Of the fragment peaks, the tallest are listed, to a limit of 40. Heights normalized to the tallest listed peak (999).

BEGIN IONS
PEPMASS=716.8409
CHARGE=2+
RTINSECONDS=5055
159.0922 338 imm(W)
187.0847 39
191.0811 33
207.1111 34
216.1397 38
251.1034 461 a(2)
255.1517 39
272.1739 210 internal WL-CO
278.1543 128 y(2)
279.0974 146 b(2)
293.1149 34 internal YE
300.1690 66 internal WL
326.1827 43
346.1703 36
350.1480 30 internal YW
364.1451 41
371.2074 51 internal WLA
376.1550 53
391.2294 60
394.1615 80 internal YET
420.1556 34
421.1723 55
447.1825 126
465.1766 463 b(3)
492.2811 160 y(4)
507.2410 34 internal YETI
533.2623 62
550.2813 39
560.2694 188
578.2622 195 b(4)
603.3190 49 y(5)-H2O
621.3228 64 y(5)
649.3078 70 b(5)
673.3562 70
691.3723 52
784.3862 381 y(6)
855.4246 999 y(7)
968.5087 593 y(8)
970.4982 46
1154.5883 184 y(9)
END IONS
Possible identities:
#1 DYWLAYETIMK, probability 0.99
PTMs: none
Chemical formula: C68H97N13O19S
Monoisotopic mass: 1431.6744 Da
Mass error: -5.0 ppm
Matched intensity: 81%
Bonds covered: 7 of 10
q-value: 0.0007
Organism: Rattus norvegicus
Observed mass: 1431.667 Da
Specificity: one end was not made by the enzyme
Residues the ladder does not order: D1-Y2, T8-I9, M10-K11

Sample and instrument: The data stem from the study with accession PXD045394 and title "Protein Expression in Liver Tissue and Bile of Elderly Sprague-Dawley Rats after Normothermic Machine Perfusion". The sample was obtained from Rattus norvegicus. Experimental condition: strain: Sprague-Dawley; material: liver tissue. Digestion of the proteins employed trypsin. Instrument = impact II.